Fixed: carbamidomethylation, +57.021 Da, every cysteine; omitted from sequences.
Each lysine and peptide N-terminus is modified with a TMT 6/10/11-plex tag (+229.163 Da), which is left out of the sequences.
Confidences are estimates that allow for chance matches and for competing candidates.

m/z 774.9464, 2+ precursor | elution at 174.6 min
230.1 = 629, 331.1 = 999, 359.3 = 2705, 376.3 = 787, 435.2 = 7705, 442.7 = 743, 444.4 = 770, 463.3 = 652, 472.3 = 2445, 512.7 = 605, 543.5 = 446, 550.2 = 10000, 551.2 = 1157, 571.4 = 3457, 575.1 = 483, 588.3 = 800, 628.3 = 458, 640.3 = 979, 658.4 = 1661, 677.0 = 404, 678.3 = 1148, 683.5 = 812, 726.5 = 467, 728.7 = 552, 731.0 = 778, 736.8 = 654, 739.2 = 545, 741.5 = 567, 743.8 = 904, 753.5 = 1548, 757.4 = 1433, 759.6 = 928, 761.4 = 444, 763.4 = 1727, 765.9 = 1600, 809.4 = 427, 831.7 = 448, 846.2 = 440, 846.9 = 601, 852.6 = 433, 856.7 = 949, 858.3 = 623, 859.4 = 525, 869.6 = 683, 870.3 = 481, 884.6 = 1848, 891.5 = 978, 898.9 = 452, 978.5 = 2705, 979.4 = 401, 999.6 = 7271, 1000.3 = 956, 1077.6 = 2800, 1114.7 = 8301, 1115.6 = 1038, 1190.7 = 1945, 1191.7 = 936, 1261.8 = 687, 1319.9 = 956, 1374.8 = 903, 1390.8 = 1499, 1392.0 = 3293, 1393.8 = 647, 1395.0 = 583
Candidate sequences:
1. EIVSLIDDFLR (confidence 99%)
Molecular formula: C68[13C]4H118N15[15N]O21 | Theoretical neutral mass: 1547.8762 Da | Share of listed intensity explained: 68% | Bonds covered: 8 of 10 | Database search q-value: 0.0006 | Protein match: Zinc finger protein 36 family 3 protein (PAPYR_7423, A0ABQ8UD03) | Position in protein: 15-25 | Species: Paratrimastix pyriformis | Measured neutral mass: 1547.878 Da | Order taken from the database: F9-L10
Fragment ions:
230.1 = 629 (?), 331.1 = 999 (a1), 359.3 = 2705 (b1), 376.3 = 787 (?), 435.2 = 7705 (y3), 442.7 = 743 (?), 444.4 = 770 (a2), 463.3 = 652 (?), 472.3 = 2445 (b2), 512.7 = 605 (?), 543.5 = 446 (a3), 550.2 = 10000 (y4), 551.2 = 1157 (y4 iso1), 571.4 = 3457 (b3), 575.1 = 483 (?), 588.3 = 800 (?), 628.3 = 458 (?), 640.3 = 979 (b4-H2O), 658.4 = 1661 (b4), 677.0 = 404 (?), 678.3 = 1148 (?), 683.5 = 812 (?), 726.5 = 467 (?), 728.7 = 552 (?), 731.0 = 778 (?), 736.8 = 654 (?), 739.2 = 545 (?), 741.5 = 567 (?), 743.8 = 904 (?), 753.5 = 1548 (b5-H2O), 757.4 = 1433 (?), 759.6 = 928 (?), 761.4 = 444 (y6-NH3), 763.4 = 1727 (?), 765.9 = 1600 (p-H2O++), 809.4 = 427 (?), 831.7 = 448 (?), 846.2 = 440 (?), 846.9 = 601 (?), 852.6 = 433 (?), 856.7 = 949 (?), 858.3 = 623 (?), 859.4 = 525 (?), 869.6 = 683 (?), 870.3 = 481 (?), 884.6 = 1848 (b6), 891.5 = 978 (y7), 898.9 = 452 (?), 978.5 = 2705 (y8), 979.4 = 401 (y8 iso1), 999.6 = 7271 (b7), 1000.3 = 956 (?), 1077.6 = 2800 (y9), 1114.7 = 8301 (b8), 1115.6 = 1038 (b8 iso1), 1190.7 = 1945 (y10), 1191.7 = 936 (y10 iso1), 1261.8 = 687 (?), 1319.9 = 956 (?), 1374.8 = 903 (b10), 1390.8 = 1499 (?), 1392.0 = 3293 (?), 1393.8 = 647 (?), 1395.0 = 583 (?)

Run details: The sample originates from Paratrimastix pyriformis. Sample details: material: cells; tmt channels: differential centrifugation subcellular fractions (LOPIT). Protein digestion was performed with trypsin. Mass spectrometer: Orbitrap Fusion. Fragmentation method: CID. Expect fragment mass errors of up to 0.5 m/z.